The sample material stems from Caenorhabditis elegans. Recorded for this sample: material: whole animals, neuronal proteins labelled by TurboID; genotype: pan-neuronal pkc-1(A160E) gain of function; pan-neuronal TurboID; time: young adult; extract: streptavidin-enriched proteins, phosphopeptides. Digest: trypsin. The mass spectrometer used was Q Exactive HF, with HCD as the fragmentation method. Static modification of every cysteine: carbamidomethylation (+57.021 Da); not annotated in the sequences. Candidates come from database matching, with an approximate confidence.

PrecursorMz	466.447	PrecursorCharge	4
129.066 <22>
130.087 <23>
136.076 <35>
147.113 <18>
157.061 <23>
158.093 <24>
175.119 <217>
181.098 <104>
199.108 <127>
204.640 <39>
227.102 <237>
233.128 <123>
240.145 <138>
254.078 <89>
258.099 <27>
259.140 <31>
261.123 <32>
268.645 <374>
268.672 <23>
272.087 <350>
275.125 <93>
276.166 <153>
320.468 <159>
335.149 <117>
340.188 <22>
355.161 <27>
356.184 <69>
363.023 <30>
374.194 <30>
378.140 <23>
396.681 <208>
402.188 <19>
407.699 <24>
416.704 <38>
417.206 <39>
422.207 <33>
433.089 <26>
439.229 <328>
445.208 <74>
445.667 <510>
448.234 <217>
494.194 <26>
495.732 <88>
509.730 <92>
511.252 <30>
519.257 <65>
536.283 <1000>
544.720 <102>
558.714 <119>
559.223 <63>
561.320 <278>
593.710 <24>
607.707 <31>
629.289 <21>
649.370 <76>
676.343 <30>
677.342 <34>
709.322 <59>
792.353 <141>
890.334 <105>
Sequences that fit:
1) HHVHS(ph)ET(ph)PELPYTR: 99%
Elemental formula: C75H113N23O29P2
Monoisotopic mass: 1861.7550 Da
Intensity explained: 60%
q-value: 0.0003
Protein match: Calcineurin-interacting protein 2 (cnp-2, Q9U2D6)
Protein positions: 463-476
Organism: Caenorhabditis elegans
Precursor neutral mass: 1861.759 Da
Fragment annotation: {"136.076": "Imm-Y", "158.093": "y1-17", "175.119": "y1", "199.108": "internal-PE-28", "227.102": "internal-PE", "233.128": "internal-PY-28", "259.140": "y2-17", "261.123": "internal-PY", "268.645": "y4(2+)", "275.125": "b2", "276.166": "y2", "340.188": "internal-PEL", "355.161": "b6-98(2+)", "356.184": "b3-18", "374.194": "b3", "422.207": "y3-17", "439.229": "y3", "445.667": "b7-98(2+)", "494.194": "b8-98(2+)", "511.252": "b4", "519.257": "y4-17", "536.283": "y4", "558.714": "b9-98(2+)", "607.707": "b9(2+)", "649.370": "y5", "709.322": "b6-98", "890.334": "b7-98"}